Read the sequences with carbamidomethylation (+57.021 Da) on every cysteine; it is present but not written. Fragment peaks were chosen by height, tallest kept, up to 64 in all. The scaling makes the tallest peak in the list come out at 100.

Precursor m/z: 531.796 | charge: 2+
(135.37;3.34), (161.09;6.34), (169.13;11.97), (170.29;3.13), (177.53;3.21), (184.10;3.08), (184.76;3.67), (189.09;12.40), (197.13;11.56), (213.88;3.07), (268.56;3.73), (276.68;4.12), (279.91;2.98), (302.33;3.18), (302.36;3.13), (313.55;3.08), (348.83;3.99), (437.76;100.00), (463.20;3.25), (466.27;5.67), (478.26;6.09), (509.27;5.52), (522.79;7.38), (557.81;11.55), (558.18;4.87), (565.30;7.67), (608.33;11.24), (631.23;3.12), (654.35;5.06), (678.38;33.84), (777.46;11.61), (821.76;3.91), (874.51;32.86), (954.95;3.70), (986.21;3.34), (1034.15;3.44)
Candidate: STPVLSPSFK
Chance of being right: 99%
Modified residues: none
Chemical formula: C49H79N11O15
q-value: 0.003
Protein match: Altered inheritance of mitochondria protein 19, mitochondrial (AIM19, P40502)
Protein positions: 40-49
Species: Saccharomyces cerevisiae
Observed mass: 1061.577 Da
Cleavage: one end was not made by the enzyme
Residues whose order the peaks leave open: S1-T2, P7-K10
Marked peaks:
- 437.76: y8(2+)
- 678.38: y6
- 874.51: y8
- 189.09: b2
- 169.13: internal PV-28
- 777.46: y7
- 197.13: internal PV
- 565.30: y5
- 522.79: precursor-18(2+)
- 161.09: a2
- 478.26: y4

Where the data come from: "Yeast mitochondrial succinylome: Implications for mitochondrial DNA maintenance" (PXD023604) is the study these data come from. Species of origin: Saccharomyces cerevisiae. The sample: material: mitochondria (mitoplasts); genotype: wild type; extract: anti-succinyllysine enrichment. Digestion of the proteins employed trypsin. Peptides were fragmented with HCD and the spectra were recorded on LTQ Orbitrap Elite.